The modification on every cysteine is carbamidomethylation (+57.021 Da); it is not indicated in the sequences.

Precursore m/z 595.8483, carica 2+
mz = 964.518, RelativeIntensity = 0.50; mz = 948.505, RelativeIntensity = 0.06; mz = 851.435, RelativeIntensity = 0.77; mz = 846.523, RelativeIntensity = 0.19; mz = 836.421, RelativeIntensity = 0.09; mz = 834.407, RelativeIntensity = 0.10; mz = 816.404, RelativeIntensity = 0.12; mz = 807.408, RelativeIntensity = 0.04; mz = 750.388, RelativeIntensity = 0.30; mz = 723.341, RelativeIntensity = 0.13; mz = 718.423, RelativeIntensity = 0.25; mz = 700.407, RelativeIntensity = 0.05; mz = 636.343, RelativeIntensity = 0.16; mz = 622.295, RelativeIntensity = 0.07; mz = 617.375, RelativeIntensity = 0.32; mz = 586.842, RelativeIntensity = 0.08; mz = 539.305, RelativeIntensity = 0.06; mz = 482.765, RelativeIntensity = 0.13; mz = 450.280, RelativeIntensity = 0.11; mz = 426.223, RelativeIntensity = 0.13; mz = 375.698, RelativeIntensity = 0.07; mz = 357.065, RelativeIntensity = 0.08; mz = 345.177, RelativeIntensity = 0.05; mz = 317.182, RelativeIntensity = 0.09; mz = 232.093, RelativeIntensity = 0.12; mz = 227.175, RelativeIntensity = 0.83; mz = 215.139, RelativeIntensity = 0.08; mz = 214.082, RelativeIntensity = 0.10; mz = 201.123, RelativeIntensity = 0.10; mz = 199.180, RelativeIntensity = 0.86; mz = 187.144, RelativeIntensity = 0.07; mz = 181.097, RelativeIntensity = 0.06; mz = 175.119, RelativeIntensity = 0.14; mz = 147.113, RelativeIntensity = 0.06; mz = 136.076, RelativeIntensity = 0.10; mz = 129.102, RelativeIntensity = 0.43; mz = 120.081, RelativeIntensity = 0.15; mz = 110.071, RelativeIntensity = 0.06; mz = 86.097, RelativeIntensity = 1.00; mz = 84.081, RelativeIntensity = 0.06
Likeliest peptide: LLITNGEFRK
Conf.: very strong, 99%
Modifications: none
Formula: C54H91N15O15
Calculated monoisotopic mass: 1189.6819 Da
Mass error: +0.1 ppm
Intensity explained: 73%
Backbone bonds with an ion: 7 of 9
Neutral mass: 1189.682 Da
Identified fragments:
| m/z | ion |
|---|---|
| 84.081 | Imm-K-NH3 |
| 86.097 | Imm-L/I |
| 120.081 | Imm-F |
| 129.102 | y1-H2O |
| 147.113 | y1 |
| 187.144 | internal IT-CO |
| 199.180 | a2 |
| 215.139 | internal IT |
| 227.175 | b2 |
| 375.698 | y6^2 |
| 426.223 | y7^2 |
| 450.280 | y3 |
| 482.765 | y8^2 |
| 539.305 | y9^2 |
| 586.842 | p-H2O^2 |
| 636.343 | y5 |
| 750.388 | y6 |
| 834.407 | y7-NH3 |
| 851.435 | y7 |
| 964.518 | y8 |

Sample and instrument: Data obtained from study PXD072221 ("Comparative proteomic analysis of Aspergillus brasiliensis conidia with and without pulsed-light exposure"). Taxon: Aspergillus brasiliensis CBS 101740. The protease here was trypsin. Analysis was carried out on Q Exactive HF.